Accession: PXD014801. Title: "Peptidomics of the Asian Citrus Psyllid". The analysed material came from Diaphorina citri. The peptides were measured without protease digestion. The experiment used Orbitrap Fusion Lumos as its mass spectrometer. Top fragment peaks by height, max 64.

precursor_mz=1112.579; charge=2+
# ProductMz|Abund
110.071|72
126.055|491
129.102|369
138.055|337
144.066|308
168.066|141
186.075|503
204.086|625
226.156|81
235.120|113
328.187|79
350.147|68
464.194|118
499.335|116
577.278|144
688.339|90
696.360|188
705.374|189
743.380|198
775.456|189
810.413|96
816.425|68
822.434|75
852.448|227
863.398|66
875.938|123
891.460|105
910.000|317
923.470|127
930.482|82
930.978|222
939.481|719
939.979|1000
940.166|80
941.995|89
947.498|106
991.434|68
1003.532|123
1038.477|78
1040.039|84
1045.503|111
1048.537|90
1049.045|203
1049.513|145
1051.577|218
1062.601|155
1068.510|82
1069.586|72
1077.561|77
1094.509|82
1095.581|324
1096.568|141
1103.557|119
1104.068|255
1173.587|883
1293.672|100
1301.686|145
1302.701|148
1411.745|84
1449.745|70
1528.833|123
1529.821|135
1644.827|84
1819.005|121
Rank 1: AFKPHDNLKPEGDFERPVK (0.99)
Mods: none; Chemical formula: C101H154N28O29; Calculated mass: 2223.1437 Da; Explained intensity: 47%; Backbone bonds with an ion: 9 of 18; Residues whose order the peaks leave open: A1-F2, P4-H5, N7-L8, P10-E11, G12-D13, F14-E15, R16-K19
Ion assignments: 939.979 y16²⁺ M+1 | 1173.587 y10 | 939.481 y16²⁺ | 129.102 y1-H2O | 1104.068 precursor-NH3²⁺ | 930.978 y16-NH3²⁺ | 1051.577 b9 | 705.374 int(PHDNLK) | 775.456 y6 | 696.360 b6 | 1301.686 y11 | 577.278 int(PHDNL) | 923.470 b8 | 1003.532 y17²⁺ | 1528.833 y13 | 1103.557 precursor-H2O²⁺ | 464.194 int(PHDN) | 499.335 y4 | 947.498 y8 | 930.482 y8-NH3 | 822.434 y14²⁺ | 110.071 imm H | 350.147 int(PHD) | 863.398 b15²⁺